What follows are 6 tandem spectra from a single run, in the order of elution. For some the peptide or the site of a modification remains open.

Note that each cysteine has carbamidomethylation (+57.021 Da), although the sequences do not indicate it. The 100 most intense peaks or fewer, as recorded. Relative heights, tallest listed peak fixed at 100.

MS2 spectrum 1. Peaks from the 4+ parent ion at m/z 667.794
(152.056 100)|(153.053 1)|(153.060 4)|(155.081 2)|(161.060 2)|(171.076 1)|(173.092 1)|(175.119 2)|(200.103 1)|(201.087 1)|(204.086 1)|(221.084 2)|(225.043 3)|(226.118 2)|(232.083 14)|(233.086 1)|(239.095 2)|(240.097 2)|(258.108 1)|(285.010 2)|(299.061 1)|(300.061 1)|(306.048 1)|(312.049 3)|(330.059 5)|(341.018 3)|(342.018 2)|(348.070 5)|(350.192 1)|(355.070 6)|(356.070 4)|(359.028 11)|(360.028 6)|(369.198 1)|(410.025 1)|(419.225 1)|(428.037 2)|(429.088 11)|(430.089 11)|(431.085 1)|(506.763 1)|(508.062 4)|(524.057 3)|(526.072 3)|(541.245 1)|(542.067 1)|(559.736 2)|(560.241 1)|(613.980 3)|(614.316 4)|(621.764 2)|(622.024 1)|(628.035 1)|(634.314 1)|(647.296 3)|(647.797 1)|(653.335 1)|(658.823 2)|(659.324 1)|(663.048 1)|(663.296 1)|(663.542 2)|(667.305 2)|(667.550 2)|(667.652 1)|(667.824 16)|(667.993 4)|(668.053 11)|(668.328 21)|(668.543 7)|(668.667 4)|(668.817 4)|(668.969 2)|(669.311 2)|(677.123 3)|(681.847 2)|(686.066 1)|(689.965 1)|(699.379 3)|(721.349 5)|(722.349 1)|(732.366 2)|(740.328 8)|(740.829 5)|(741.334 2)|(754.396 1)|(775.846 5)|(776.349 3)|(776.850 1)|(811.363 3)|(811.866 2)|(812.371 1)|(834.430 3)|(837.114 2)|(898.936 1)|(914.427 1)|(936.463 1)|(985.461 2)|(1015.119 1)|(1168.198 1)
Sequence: LAQCQSCAQAAGEGGGHACHSQQVR
How sure: probable
Formula: C103H166N40O38S3; Bonds covered: 10 of 24; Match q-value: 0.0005; Precursor neutral mass: 2667.147 Da; Residues the ladder does not order: L1-A2, Q3-Q5, S6-Q9, G12-E13, G14-H17, H20-V24
Peak annotations:
175.119 y1
541.245 y16+++
621.764 y23++++
647.296 y12++
647.797 y12++ 13C
663.296 p-H2O++++
663.542 p-NH3++++
689.965 y20+++
740.328 y14++
740.829 y14++ 13C
741.334 y14++ 13C2
754.396 y6
775.846 y15++
776.349 y15++ 13C
776.850 y15++ 13C2
811.363 y16++
811.866 y16++ 13C
812.371 y16++ 13C2
914.427 y7
985.461 y8

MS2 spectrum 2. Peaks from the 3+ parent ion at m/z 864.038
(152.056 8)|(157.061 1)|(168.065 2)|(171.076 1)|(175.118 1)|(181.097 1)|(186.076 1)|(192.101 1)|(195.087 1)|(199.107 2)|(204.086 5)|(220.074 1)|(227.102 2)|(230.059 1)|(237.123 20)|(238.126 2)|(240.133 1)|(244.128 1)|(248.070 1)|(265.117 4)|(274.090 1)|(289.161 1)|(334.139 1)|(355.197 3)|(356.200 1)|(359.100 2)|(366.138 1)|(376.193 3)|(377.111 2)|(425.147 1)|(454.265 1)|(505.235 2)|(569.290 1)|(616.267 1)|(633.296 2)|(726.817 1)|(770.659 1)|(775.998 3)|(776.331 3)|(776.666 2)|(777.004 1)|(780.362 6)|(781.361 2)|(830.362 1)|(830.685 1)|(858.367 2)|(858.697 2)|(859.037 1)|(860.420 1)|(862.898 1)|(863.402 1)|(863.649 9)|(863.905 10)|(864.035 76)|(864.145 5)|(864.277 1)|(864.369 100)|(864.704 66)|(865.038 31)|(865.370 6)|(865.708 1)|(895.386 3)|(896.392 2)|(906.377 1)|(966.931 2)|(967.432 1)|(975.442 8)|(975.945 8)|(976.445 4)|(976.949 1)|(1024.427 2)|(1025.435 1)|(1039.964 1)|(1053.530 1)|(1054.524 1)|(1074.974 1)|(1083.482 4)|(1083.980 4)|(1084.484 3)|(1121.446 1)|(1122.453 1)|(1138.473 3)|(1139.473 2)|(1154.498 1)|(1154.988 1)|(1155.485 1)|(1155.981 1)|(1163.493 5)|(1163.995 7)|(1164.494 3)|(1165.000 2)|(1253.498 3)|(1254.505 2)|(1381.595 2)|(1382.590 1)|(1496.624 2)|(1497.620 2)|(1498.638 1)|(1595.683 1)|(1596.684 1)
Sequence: TYCSEPEKVDKDNEDFQESNR
How sure: secure
Formula: C106H160N30O44S; Bonds covered: 17 of 20; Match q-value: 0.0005; Precursor neutral mass: 2589.092 Da; Residues the ladder does not order: T1-Y2, P6-K8
Peak annotations:
175.118 y1
199.107 EP-CO internal
220.074 CS-CO internal
227.102 EP internal
230.059 CS-H2O internal
237.123 a2
238.126 a2 13C
244.128 DK internal
248.070 CS internal
265.117 b2
289.161 y2
355.197 PEK internal
356.200 PEK internal 13C
359.100 CSE-H2O internal
376.193 y3
377.111 CSE internal
425.147 b3
454.265 PEKV internal
505.235 y4
569.290 PEKVD internal
616.267 y5-NH3
633.296 y5
726.817 b12++
775.998 y19+++
776.331 y19+++ 13C
776.666 y19+++ 13C2
777.004 y19+++ 13C3
780.362 y6
781.361 y6 13C
858.367 p-NH3+++
858.697 p-NH3+++ 13C
859.037 p-NH3+++ 13C2
864.035 p+++
864.369 p+++ 13C
864.704 p+++ 13C2
865.038 p+++ 13C3
895.386 y7
896.392 y7 13C
966.931 y16-NH3++
967.432 y16-NH3++ 13C
975.442 y16++
975.945 y16++ 13C
976.445 y16++ 13C2
976.949 y16++ 13C3
1024.427 y8
1025.435 y8 13C
1039.964 y17++
1074.974 y18-NH3++
1083.482 y18++
1083.980 y18++ 13C
1084.484 y18++ 13C2
1121.446 y9-NH3
1122.453 y9-NH3 13C
1138.473 y9
1139.473 y9 13C
1154.498 y19-H2O++
1154.988 y19-NH3++
1155.485 y19-NH3++ 13C
1155.981 y19-NH3++ 13C2
1163.493 y19++
1163.995 y19++ 13C
1164.494 y19++ 13C2
1165.000 y19++ 13C3
1253.498 y10
1254.505 y10 13C
1381.595 y11
1382.590 y11 13C
1496.624 y12
1497.620 y12 13C
1595.683 y13
1596.684 y13 13C

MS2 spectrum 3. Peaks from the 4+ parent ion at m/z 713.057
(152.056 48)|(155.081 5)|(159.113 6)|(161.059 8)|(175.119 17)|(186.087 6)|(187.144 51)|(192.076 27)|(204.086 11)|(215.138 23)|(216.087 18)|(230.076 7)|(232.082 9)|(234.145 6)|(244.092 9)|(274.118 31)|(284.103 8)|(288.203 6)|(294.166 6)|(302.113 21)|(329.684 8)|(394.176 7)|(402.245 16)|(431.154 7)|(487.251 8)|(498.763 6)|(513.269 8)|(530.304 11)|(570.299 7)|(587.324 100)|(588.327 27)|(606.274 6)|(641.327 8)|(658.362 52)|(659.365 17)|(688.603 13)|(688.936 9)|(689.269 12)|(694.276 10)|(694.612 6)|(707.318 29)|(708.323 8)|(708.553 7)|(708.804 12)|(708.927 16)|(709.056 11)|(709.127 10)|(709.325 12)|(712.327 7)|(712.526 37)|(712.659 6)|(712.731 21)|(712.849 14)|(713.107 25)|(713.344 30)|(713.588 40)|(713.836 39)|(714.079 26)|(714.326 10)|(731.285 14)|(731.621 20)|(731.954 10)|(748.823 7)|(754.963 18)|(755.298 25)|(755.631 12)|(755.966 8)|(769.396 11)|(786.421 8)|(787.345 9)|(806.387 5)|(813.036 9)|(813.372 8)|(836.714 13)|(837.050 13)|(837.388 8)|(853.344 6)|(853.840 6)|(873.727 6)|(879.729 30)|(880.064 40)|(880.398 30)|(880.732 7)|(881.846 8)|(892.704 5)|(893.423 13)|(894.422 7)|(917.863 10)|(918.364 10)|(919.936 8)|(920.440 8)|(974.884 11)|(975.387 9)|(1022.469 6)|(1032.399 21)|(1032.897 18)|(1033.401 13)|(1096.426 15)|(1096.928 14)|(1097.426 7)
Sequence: DWEESKDDQKDAEEEGGDQAGQNIR
How sure: secure
Formula: C114H173N35O51; Bonds covered: 12 of 24; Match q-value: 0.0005; Precursor neutral mass: 2848.199 Da; Residues the ladder does not order: D1-W2, E4-E14
Peak annotations:
175.119 y1
186.087 GQ internal
230.076 GGD internal
244.092 DQ internal
274.118 a2
284.103 b2-H2O
288.203 y2
294.166 y5++
302.113 b2
329.684 y6++
402.245 y3
431.154 b3
530.304 y4
570.299 y5-NH3
587.324 y5
588.327 y5 13C
658.362 y6
659.365 y6 13C
688.603 b18+++
688.936 b18+++ 13C
689.269 b18+++ 13C2
708.553 p-H2O++++
708.804 p-NH3++++
709.056 p-NH3++++ 13C
731.285 b19+++
731.621 b19+++ 13C
731.954 b19+++ 13C2
754.963 b20+++
755.298 b20+++ 13C
755.631 b20+++ 13C2
755.966 b20+++ 13C3
769.396 y7-NH3
786.421 y7
853.344 b14++
853.840 b14++ 13C
917.863 b15++
918.364 b15++ 13C
974.884 b17++
975.387 b17++ 13C
1032.399 b18++
1032.897 b18++ 13C
1033.401 b18++ 13C2
1096.426 b19++
1096.928 b19++ 13C
1097.426 b19++ 13C2

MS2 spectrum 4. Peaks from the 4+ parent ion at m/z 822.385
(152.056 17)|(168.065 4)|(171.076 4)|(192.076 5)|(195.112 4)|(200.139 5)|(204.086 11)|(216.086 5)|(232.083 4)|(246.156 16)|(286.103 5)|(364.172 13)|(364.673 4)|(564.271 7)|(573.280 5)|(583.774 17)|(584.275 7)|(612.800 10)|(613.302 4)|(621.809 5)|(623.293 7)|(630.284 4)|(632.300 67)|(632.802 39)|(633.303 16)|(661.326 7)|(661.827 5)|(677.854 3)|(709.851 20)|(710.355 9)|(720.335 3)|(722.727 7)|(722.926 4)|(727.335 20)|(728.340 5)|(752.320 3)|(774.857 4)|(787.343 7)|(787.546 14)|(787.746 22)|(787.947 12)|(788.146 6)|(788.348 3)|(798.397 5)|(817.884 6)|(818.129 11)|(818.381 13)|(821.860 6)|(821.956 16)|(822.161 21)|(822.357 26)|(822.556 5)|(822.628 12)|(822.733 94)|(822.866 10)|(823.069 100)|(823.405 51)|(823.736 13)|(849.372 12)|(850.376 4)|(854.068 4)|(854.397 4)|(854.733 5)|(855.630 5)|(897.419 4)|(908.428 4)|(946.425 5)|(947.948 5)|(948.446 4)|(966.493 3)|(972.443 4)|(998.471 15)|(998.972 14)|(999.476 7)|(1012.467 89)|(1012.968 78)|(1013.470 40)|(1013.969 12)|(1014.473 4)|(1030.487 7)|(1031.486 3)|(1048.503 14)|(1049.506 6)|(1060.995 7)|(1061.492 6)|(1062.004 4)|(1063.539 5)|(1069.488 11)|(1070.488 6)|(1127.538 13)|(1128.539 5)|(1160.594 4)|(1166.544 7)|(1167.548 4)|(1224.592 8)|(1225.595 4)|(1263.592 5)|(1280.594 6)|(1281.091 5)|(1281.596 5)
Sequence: SQGEAEREEVPRPAEQTEPPPSGTPGPDDAR
How sure: secure
Formula: C135H212N42O54; Bonds covered: 9 of 30; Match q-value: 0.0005; Precursor neutral mass: 3285.511 Da; Residues the ladder does not order: S1-Q16, S22-T24, G26-D29, A30-R31
Peak annotations:
195.112 PP internal
246.156 y2
364.172 y7++
364.673 y7++ 13C
583.774 y12++
584.275 y12++ 13C
623.293 y13-H2O++
630.284 y6
632.300 y13++
632.802 y13++ 13C
633.303 y13++ 13C2
727.335 y7
728.340 y7 13C
817.884 p-H2O++++
818.129 p-NH3++++
818.381 p-NH3++++ 13C
854.068 b24+++
854.397 b24+++ 13C
854.733 b24+++ 13C2
897.419 b16++
947.948 b17++
948.446 b17++ 13C
972.443 y10
1012.467 b18++
1012.968 b18++ 13C
1013.470 b18++ 13C2
1013.969 b18++ 13C3
1060.995 b19++
1061.492 b19++ 13C
1069.488 y11
1070.488 y11 13C
1127.538 y22-NH3++
1166.544 y12
1167.548 y12 13C
1263.592 y13
1280.594 b24++
1281.091 b24++ 13C
1281.596 b24++ 13C2

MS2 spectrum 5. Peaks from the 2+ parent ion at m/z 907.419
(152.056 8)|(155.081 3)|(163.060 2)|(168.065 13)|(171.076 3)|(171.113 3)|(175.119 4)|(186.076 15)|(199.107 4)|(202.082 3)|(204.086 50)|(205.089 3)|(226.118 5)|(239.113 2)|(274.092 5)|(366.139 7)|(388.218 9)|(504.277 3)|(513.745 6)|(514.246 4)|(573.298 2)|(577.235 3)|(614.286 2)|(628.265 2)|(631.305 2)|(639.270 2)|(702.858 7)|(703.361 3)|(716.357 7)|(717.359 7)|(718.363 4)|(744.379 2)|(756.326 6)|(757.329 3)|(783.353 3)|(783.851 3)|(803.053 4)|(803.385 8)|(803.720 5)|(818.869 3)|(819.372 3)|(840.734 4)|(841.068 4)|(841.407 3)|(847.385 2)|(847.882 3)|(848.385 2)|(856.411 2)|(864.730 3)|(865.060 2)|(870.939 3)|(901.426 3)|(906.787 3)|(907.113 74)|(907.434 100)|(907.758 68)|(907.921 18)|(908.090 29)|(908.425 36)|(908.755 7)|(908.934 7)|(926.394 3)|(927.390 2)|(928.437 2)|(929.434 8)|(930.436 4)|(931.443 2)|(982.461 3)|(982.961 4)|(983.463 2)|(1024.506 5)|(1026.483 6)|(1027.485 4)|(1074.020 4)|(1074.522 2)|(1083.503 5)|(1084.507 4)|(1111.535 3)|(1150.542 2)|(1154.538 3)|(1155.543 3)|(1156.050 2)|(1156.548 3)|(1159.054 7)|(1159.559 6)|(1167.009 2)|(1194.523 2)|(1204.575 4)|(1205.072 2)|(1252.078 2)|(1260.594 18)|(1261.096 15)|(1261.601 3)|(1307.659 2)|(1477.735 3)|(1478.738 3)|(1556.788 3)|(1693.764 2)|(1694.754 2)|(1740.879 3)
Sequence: not identified
Precursor neutral mass: 1812.823 Da

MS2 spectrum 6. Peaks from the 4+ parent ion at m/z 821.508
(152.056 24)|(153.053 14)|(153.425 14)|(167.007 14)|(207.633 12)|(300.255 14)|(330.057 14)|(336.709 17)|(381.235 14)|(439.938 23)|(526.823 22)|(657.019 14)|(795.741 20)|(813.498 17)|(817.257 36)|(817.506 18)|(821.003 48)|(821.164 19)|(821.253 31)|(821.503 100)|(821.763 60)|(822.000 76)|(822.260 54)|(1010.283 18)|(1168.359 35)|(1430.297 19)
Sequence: unidentified
Precursor neutral mass: 3282.003 Da

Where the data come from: Cleavage enzyme: trypsin. How were the ions fragmented? By HCD.